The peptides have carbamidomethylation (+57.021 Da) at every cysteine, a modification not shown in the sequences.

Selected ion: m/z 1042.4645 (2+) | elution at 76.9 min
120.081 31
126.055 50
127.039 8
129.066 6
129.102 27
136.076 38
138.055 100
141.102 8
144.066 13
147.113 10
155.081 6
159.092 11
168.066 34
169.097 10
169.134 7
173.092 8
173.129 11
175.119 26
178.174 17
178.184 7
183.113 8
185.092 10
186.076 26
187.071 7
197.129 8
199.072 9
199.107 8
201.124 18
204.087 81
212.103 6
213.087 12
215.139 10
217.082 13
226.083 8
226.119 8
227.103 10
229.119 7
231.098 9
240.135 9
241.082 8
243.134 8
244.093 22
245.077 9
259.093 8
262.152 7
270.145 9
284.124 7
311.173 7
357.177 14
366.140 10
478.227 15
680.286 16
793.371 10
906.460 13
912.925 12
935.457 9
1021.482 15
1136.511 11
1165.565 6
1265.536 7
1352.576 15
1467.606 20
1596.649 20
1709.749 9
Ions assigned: 175.12 = y1, 262.15 = y2, 478.23 = y4, 680.29 = y6, 793.37 = y7, 906.46 = y8, 1021.48 = y9, 1136.51 = y10, 1265.54 = y11, 1352.58 = y12, 1467.61 = y13, 1596.65 = y14, 1709.75 = y15, 244.09 = b3-H2O, 357.18 = b4-H2O
Interpretation: SSSLLEDSEDDLLSDSESR - firm, 99%
Molecular formula: C82H134N22O41 | Backbone bonds with an ion: 13 of 18 | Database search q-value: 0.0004 | Specificity: one end was not made by the enzyme

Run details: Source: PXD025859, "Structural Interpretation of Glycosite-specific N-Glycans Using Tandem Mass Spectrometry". Sample details: organism: Mus musculus; material: brain; treatment: sialidase. Proteins were cut into peptides with trypsin. Instrument: Orbitrap Fusion Lumos; fragmentation: HCD.